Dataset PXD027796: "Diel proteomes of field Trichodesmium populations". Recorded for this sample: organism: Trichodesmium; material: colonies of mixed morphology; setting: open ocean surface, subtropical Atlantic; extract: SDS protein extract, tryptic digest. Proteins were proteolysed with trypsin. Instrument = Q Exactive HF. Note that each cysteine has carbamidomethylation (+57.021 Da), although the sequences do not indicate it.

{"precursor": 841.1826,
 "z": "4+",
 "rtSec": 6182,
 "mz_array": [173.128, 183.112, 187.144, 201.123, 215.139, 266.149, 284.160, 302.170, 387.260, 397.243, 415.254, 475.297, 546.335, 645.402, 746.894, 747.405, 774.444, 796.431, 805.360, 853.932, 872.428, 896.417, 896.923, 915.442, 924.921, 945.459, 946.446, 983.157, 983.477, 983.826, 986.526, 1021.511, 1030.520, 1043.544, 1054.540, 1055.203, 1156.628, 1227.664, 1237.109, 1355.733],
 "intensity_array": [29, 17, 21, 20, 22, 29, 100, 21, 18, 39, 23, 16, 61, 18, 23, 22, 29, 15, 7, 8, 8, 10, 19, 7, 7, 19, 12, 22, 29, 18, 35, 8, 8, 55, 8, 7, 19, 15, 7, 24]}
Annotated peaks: 173.128: a2, 183.112: b2-H2O, 187.144: internal-TI-CO, 201.123: b2, 215.139: internal-TI, 284.160: b3-H2O, 302.170: b3, 387.260: a4, 397.243: b4-H2O, 415.254: b4, 475.297: y4, 546.335: y5, 645.402: y6, 746.894: y15(2+), 774.444: y7, 796.431: y16(2+), 945.459: y28(3+), 983.157: y29(3+), 986.526: y9, 1021.511: y20-H2O(2+), 1043.544: y10, 1054.540: y31(3+), 1156.628: y11, 1227.664: y12, 1355.733: y14
Match: VTTIIGYGSPNKADTHDVHGAALGPDEVAATRK
Confidence: 50%
Close rivals: VTTLIGYGSPNKADTHDVHGAALGPDEVAATRK (prob. 50%)
These differ only by I and L, which have the same mass.